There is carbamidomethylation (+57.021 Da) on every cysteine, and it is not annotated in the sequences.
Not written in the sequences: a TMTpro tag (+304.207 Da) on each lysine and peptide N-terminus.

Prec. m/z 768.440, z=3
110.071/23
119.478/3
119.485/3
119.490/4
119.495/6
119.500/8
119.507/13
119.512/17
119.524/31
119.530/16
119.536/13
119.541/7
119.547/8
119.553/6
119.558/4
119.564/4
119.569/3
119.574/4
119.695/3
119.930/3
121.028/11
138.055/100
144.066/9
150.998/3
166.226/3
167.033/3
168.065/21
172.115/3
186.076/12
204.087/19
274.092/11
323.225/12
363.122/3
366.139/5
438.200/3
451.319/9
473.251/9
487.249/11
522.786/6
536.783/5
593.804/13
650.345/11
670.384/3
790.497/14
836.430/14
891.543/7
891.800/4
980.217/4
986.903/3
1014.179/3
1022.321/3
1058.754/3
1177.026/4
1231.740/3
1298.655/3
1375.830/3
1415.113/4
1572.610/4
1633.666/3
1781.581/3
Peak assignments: Imm-H = 110.071, b5 = 836.430, y4 = 790.497, b8(2+) = 593.804, b6(2+) = 487.249, b9(2+) = 650.345, y1 = 451.319, y5 = 891.543, b7(2+) = 536.783
Call: ESVTDHVNLITPLEK, 0.99
Mods: only the fixed ones | Molecular formula: C90[13C]14H173N21[15N]4O32 | Explained intensity: 20% | Protein match: Serum amyloid P-component (APCS, P02743) | Residues: 33-47 | Taxon: Homo sapiens | Measured neutral mass: 2302.298 Da | Order not fixed by the main ion series: E1-D5, P12-E14

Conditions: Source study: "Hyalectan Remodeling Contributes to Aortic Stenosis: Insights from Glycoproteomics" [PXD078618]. The material is from Homo sapiens. Sample conditions: material: aortic valve leaflet; extract: guanidine HCl extract, glycopeptide enriched (HILIC-Z); multiplexed groups: control valve, noncalcified and calcified regions of diseased valve, pooled reference. Digestion enzyme: trypsin. How were the spectra acquired? On Orbitrap Ascend, using HCD.